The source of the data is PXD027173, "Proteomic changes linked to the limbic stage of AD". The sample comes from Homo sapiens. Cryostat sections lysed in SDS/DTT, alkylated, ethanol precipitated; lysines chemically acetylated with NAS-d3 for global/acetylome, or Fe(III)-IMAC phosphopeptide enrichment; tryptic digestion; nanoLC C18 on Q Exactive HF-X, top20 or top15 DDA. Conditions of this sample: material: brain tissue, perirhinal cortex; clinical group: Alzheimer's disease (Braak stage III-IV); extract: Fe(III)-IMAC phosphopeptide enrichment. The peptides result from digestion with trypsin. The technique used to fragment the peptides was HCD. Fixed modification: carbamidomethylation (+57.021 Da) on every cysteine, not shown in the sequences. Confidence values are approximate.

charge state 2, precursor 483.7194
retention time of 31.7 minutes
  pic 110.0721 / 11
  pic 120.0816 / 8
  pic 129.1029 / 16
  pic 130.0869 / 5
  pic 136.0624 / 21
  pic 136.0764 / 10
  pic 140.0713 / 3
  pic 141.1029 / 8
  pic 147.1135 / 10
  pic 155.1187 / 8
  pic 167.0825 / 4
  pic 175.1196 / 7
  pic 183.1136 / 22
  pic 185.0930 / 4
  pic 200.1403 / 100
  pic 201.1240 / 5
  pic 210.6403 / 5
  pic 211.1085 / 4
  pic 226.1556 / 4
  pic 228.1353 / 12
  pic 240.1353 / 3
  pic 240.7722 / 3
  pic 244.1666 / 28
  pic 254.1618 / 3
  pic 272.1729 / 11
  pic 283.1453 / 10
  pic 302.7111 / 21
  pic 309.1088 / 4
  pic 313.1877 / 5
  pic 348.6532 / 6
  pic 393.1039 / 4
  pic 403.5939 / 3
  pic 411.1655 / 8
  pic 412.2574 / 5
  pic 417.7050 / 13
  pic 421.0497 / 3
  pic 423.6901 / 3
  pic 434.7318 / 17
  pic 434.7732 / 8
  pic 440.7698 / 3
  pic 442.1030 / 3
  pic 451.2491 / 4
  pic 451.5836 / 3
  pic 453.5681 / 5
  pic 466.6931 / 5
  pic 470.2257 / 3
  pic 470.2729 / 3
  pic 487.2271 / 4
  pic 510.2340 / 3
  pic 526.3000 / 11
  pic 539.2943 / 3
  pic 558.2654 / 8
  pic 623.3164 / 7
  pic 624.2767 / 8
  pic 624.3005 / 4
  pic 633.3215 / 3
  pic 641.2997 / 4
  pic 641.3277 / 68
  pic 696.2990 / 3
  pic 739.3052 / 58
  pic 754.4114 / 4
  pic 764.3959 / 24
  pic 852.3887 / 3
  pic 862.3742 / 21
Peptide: NLDNVS[Phospho]PK
Match confidence: 99%
Modifications: phosphorylation on S6
Molecular formula: C37H64N11O17P
Monoisotopic mass: 965.4219 Da
Precursor error: +2.4 ppm
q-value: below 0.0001
Taxon: Homo sapiens
Precursor neutral mass: 965.424 Da
Interpreted peaks: 147.1135 y1 +K, 244.1666 y2 +P, 411.1655 y3 +S[Phospho], 510.2340 y4 +V, 624.2767 y5 +N, 739.3052 y6 +D, 852.3887 y7 +L, 228.1353 b2 +NL, 129.1029 y1-H2O, 130.0869 y1-NH3, 226.1556 y2-H2O, 313.1877 y3-H3PO4, 412.2574 y4-H3PO4, 526.3000 y5-H3PO4, 641.3277 y6-H3PO4, 754.4114 y7-H3PO4, 211.1085 b2-NH3, 200.1403 a2, 434.7318 parent-H3PO4^2